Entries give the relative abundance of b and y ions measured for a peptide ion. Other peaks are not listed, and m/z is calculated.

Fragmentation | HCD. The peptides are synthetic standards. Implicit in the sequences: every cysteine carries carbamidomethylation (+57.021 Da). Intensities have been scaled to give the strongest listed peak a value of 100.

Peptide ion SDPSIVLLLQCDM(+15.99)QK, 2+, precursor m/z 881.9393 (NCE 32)
147.113 11 [y1], 203.066 11 [b2], 300.119 11 [b3], 387.151 22 [b4], 422.207 28 [y3], 500.235 44 [b5], 537.234 22 [y4], 599.304 61 [b6]
697.264 56 [y5], 712.388 39 [b7], 825.323 56 [y6], 825.472 22 [b8], 938.407 100 [y7], 1051.491 72 [y8], 1164.575 72 [y9], 1263.644 61 [y10]

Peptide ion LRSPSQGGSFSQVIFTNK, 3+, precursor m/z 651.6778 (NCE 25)
147.113 15 [y1], 261.156 18 [y2], 270.192 8 [b2], 271.158 3 [b5 2+], 357.224 5 [b3], 362.203 35 [y3], 363.698 3 [b7 2+], 392.209 5 [b8 2+]
435.725 21 [b9 2+], 468.761 10 [y8 2+], 509.272 81 [y4], 541.309 6 [b5], 542.295 6 [y9 2+], 552.775 31 [b11 2+], 585.811 3 [y10 2+], 614.322 6 [y11 2+]
616.805 32 [b12 2+], 622.356 100 [y5], 642.833 8 [y12 2+], 666.339 53 [b13 2+], 669.368 24 [b6], 721.424 63 [y6], 722.881 21 [b14 2+], 726.389 8 [b7]
783.411 21 [b8], 796.415 8 [b15 2+], 849.483 39 [y7], 870.443 40 [b9], 903.960 3 [b17 2+], 936.515 66 [y8], 1017.511 23 [b10], 1083.583 18 [y9]
1104.543 8 [b11], 1170.615 6 [y10], 1232.602 8 [b12], 1284.658 6 [y12], 1331.670 5 [b13]

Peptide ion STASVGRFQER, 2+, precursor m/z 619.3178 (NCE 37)
175.119 100 [y1], 189.087 53 [b2], 260.124 17 [b3], 304.162 7 [y2], 347.156 22 [b4], 368.198 3 [y5 2+], 396.709 5 [y6 2+], 432.220 10 [y3]
446.243 10 [y7 2+], 489.759 8 [y8 2+], 525.278 17 [y9 2+], 575.802 9 [y10 2+], 579.289 33 [y4], 659.347 13 [b7], 735.390 3 [y5], 792.411 6 [y6]
806.416 3 [b8], 891.480 2 [y7], 934.474 8 [b9], 978.512 3 [y8], 1049.549 3 [y9], 1063.517 23 [b10]

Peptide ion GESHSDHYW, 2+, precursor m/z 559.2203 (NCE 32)
187.071 27 [b2], 205.097 97 [y1], 368.160 47 [y2], 375.644 52 [b7 2+], 411.162 12 [b4], 422.672 20 [y6 2+], 457.175 30 [b8 2+], 466.188 45 [y7 2+]
498.194 10 [b5], 505.219 12 [y3], 530.710 3 [y8 2+], 613.221 33 [b6], 620.246 6 [y4], 707.278 23 [y5], 750.280 100 [b7], 844.337 12 [y6]
913.344 21 [b8], 931.369 28 [y7]

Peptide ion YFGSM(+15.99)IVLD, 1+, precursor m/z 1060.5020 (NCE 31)
311.139 36 [b2], 368.160 29 [b3], 455.193 17 [b4], 602.228 100 [b5], 715.312 81 [b6], 750.370 58 [y7], 814.380 36 [b7]

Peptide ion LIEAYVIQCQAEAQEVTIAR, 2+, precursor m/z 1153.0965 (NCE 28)
175.119 11 [y1], 227.175 12 [b2], 246.156 24 [y2], 356.218 12 [b3], 359.240 5 [y3], 427.255 21 [b4], 460.288 36 [y4], 559.356 11 [y5]
590.318 36 [b5], 688.399 19 [y6], 689.387 59 [b6], 802.471 17 [b7], 816.457 18 [y7], 887.495 40 [y8], 930.529 6 [b8], 1016.537 31 [y9]
1087.574 34 [y10], 1090.560 5 [b9], 1215.633 29 [y11], 1218.619 4 [b10], 1375.663 75 [y12], 1418.698 3 [b12], 1503.722 100 [y13], 1616.806 79 [y14]
1617.794 18 [b14], 1715.875 28 [y15]

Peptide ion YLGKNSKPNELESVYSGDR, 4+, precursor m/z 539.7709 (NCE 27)
175.119 8 [y1], 217.603 6 [y4 2+], 277.155 11 [b2], 299.135 23 [y5 2+], 334.176 1 [b3], 347.167 29 [y3], 434.199 89 [y4], 458.574 2 [b12 3+]
462.271 2 [b4], 487.584 5 [b13 3+], 566.293 8 [b10 2+], 576.314 2 [b5], 597.263 100 [y5], 603.972 2 [b16 3+], 622.835 8 [b11 2+], 663.346 3 [b6]
687.357 16 [b12 2+], 696.331 4 [y6], 730.873 49 [b13 2+], 780.407 27 [b14 2+], 783.363 4 [y7], 791.441 3 [b7], 861.938 3 [b15 2+], 912.406 1 [y8]

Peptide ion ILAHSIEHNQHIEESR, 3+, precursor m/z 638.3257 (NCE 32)
175.119 6 [y1], 227.175 38 [b2], 262.151 39 [y2], 298.213 8 [b3], 385.693 15 [y6 2+], 391.194 12 [y3], 435.271 8 [b4], 451.248 5 [b8 2+]
506.744 11 [y8 2+], 508.270 10 [b9 2+], 520.236 35 [y4], 522.303 7 [b5], 572.299 8 [b10 2+], 575.273 38 [y9 2+], 633.320 49 [y5], 639.795 15 [y10 2+]
640.828 12 [b11 2+], 696.337 21 [y11 2+], 739.853 100 [y12 2+], 761.892 4 [b13 2+], 764.430 7 [b7], 770.379 39 [y6], 808.382 37 [y13 2+], 826.413 7 [b14 2+]
843.901 66 [y14 2+], 898.438 14 [y7], 900.443 11 [y15 2+], 1012.481 14 [y8], 1015.532 3 [b9], 1143.591 5 [b10], 1149.540 11 [y9], 1278.582 7 [y10]
1391.666 3 [y11], 1478.698 3 [y12]